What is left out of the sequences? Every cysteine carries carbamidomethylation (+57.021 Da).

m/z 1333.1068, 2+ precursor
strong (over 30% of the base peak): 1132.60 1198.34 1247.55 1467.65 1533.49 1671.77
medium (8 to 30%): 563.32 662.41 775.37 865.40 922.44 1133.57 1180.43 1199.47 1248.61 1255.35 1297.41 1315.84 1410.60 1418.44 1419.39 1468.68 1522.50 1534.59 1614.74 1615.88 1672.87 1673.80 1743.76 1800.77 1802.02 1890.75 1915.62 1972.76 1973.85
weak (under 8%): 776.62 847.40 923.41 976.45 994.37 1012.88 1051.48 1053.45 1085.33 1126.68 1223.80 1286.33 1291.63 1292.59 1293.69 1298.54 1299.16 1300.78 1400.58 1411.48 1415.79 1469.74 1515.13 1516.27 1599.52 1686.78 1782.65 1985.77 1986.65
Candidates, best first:
1) IADDFMGDEGFGYDPLFIVEETGK | 99%
Modified residues: none; Chemical formula: C121H173N25O41S; Precursor error: +1.8 ppm; Backbone bonds with an ion: 12 of 23; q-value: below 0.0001; Protein match: dITP/XTP pyrophosphatase (B2M23_12445, A0AAC9W3I1); Organism: Eubacterium limosum; Measured neutral mass: 2664.199 Da; Order taken from the database: I1-M6, G7-D8, P15-L16, E20-K24
Fragment matches:
| m/z | ion |
|---|---|
| 1467.65 | y13 |
| 1132.60 | y10 |
| 1247.55 | y11 |
| 1533.49 | b14 |
| 1671.77 | y15 |
| 1198.34 | b11 |
| 1972.76 | y18 |
| 1468.68 | y13 13C |
| 662.41 | y6 |
| 1133.57 | y10 13C |
| 922.44 | y8 |
| 1180.43 | b11-H2O |
| 1418.44 | b13 |
| 775.37 | y7 |
| 1614.74 | y14 |
| 1800.77 | y16 |
| 563.32 | y5 |
| 1672.87 | y15 13C |
| 1248.61 | y11 13C |
| 1890.75 | b17 |
| 1534.59 | b14 13C |
| 1973.85 | y18 13C |
| 1199.47 | b11 13C |
| 1410.60 | y12 |
| 1743.76 | b16 |
| 865.40 | b8 |
| 1419.39 | b13 13C |
| 1255.35 | b12 |
| 1615.88 | y14 13C |
| 994.37 | b9 |
| 1985.77 | b18-H2O |
| 1411.48 | y12 13C |
| 847.40 | b8-H2O |
| 1051.48 | b10 |
| 976.45 | b9-H2O |
| 1400.58 | b13-H2O |
| 923.41 | y8 13C |
| 1782.65 | y16-H2O |
| 1986.65 | b18-H2O 13C |

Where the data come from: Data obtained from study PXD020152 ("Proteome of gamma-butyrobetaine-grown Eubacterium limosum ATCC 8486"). Origin (species): Eubacterium limosum. The peptides result from digestion with trypsin. For these measurements the instrument was Orbitrap Fusion. Fragment m/z values are accurate only to about 0.5.